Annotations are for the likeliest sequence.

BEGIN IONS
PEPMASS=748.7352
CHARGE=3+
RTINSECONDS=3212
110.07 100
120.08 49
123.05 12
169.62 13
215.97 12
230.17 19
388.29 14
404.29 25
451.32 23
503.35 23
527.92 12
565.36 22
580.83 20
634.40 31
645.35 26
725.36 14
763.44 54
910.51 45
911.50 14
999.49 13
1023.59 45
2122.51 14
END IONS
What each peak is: y_1 +K[TMTpro] = 451.32; y_2 +N = 565.36; b_1 +[TMTpro]-V = 404.29; b_2 +V = 503.35; b_3 +M = 634.40; b_4 +E = 763.44; b_5 +F = 910.51; b_6 +L = 1023.59; b_7++ +H = 580.83; b_8++ +E = 645.35; b_9++ +C[Carbamidomethyl] = 725.36; imm H = 110.07; imm F = 120.08
Sequences that fit:
1) [TMTpro]-VVMEFLHEC[Carbamidomethyl]MVNK[TMTpro] (99%)
Modifications: a TMTpro tag on the N-terminus, carbamidomethylation on C9 and a TMTpro tag on K13
Monoisotopic mass: 2243.1762 Da
Mass error: +3.4 ppm
Share of listed intensity explained: 80%
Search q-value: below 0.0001
Precursor neutral mass: 2243.184 Da
Residues whose order the peaks leave open: M10-V11

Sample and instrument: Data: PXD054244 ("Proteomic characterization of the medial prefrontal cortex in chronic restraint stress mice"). The analysed material came from Mus musculus. The protease here was trypsin. Instrument of acquisition: Orbitrap Fusion Lumos.